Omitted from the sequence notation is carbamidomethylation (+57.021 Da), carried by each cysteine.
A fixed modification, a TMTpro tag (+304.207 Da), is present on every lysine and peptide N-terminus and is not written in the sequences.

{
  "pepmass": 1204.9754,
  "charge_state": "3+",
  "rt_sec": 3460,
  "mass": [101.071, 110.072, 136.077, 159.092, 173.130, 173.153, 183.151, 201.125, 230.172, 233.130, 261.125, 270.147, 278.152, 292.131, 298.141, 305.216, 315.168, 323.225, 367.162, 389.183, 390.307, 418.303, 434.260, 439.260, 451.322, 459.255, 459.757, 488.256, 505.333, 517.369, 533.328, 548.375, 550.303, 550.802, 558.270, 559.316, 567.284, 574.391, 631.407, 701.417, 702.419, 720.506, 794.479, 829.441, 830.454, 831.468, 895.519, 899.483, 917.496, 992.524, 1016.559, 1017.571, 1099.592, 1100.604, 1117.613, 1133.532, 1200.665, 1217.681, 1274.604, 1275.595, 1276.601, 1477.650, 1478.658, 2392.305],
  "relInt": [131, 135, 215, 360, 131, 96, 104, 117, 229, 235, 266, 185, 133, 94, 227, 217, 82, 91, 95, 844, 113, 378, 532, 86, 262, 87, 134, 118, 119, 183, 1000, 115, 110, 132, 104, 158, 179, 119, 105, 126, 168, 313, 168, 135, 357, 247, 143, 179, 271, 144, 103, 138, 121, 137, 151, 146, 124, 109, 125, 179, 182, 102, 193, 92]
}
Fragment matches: y1 at 451.322, y3 at 720.506, y11²⁺ at 829.441, b1 at 434.260, b2 at 533.328, b4 at 701.417, b5 at 830.454, b6 at 917.496, b7 at 1016.559, b8 at 1117.613, b6-H2O at 899.483, b8-H2O at 1099.592, a2 at 505.333, int PAE at 298.141, int IDPL at 439.260, imm. Q at 101.071, imm. Y at 136.077, imm. W at 159.092, cleaved tag at 305.216, b8-H2O iso1 at 1100.604
Hits:
* EVPAESVTVWIDPLDATQEYTEDLRK, 90%
Modified residues: only the fixed ones | Precursor mass error: +5.2 ppm | Intensity explained: 41% | Backbone bonds with an ion: 10 of 25 | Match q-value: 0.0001 | Measured neutral mass: 3611.904 Da | Residues the ladder does not order: P3-A4, V9-D15, A16-D23, L24-R25

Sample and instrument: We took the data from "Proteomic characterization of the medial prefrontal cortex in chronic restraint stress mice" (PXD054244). Sample: Mus musculus. Protein cleavage by trypsin. Acquisition was done on Orbitrap Fusion Lumos.